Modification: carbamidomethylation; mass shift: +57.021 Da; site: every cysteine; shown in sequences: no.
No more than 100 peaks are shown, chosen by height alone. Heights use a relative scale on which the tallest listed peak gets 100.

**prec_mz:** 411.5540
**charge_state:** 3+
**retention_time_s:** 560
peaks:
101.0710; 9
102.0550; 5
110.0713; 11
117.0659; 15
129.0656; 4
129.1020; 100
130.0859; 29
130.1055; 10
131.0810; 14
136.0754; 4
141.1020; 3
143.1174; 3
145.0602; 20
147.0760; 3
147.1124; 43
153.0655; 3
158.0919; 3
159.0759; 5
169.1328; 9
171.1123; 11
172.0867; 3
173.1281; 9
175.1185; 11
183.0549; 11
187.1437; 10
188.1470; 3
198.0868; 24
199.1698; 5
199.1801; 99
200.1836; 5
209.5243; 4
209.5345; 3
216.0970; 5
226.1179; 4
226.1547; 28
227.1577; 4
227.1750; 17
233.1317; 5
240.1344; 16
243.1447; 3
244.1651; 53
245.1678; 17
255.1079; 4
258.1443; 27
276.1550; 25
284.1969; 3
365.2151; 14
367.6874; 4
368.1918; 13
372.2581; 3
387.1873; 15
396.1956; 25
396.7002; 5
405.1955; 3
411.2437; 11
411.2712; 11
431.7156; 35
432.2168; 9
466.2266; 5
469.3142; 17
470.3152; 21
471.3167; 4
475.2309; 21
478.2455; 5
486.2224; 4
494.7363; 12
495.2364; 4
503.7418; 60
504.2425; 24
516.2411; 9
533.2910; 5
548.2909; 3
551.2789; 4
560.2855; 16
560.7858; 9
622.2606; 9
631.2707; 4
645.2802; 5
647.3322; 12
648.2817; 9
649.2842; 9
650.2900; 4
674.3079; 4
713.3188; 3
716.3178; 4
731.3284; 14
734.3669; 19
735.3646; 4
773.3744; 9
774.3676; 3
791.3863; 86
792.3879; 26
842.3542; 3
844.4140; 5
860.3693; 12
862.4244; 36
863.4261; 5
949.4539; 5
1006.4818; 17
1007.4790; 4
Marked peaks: 147.1124 y1, 276.1550 y2, 405.1955 y3, 533.2910 y4, 647.3322 y5, 734.3669 y6, 367.6874 y6^2, 791.3863 y7, 396.1956 y7^2, 862.4244 y8, 431.7156 y8^2, 949.4539 y9, 475.2309 y9^2, 1006.4818 y10, 503.7418 y10^2, 560.2855 y11^2, 227.1750 b2, 284.1969 b3, 129.1020 y1-H2O, 130.0859 y1-NH3, 258.1443 y2-H2O, 387.1873 y3-H2O, 773.3744 y7-H2O, 774.3676 y7-NH3, 844.4140 y8-H2O, 466.2266 y9-H2O^2, 494.7363 y10-H2O^2, 551.2789 y11-H2O^2, 199.1801 a2, 101.0710 internal AG-CO, 117.0659 internal GS-CO, 129.0656 internal AG, 131.0810 internal SA-CO, 143.1174 internal LG-CO, 145.0602 internal GS, 159.0759 internal SA, 171.1123 internal LG, 198.0868 internal GSA-H2O, 216.0970 internal GSA, 243.1447 internal NK, 102.0550 E immonium, 130.1055 y1-H2O M+1, 200.1836 a2 M+1, 396.7002 y7^2 M+1, 432.2168 y8^2 M+1, 495.2364 y10-H2O^2 M+1, 504.2425 y10^2 M+1, 560.7858 y11^2 M+1, 735.3646 y6 M+1, 792.3879 y7 M+1, 863.4261 y8 M+1, 1007.4790 y10 M+1
Leading candidate: LLGSAGSNKEEK
Reliability: 0.99
Close rivals: none
Mods: none | Monoisotopic mass: 1231.6408 Da | Explained intensity: 69% | Cleavages seen: 11 of 11 | Taxon: Homo sapiens | Neutral mass: 1231.640 Da

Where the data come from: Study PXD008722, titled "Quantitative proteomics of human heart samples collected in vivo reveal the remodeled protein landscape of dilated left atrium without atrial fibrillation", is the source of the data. Sample from Homo sapiens. Sample details: material: right atrium biopsy; clinical group: mitral valve regurgitation; fraction: 12. The proteins had been digested by trypsin. Tandem mass spectra were obtained on Q Exactive by means of HCD fragmentation.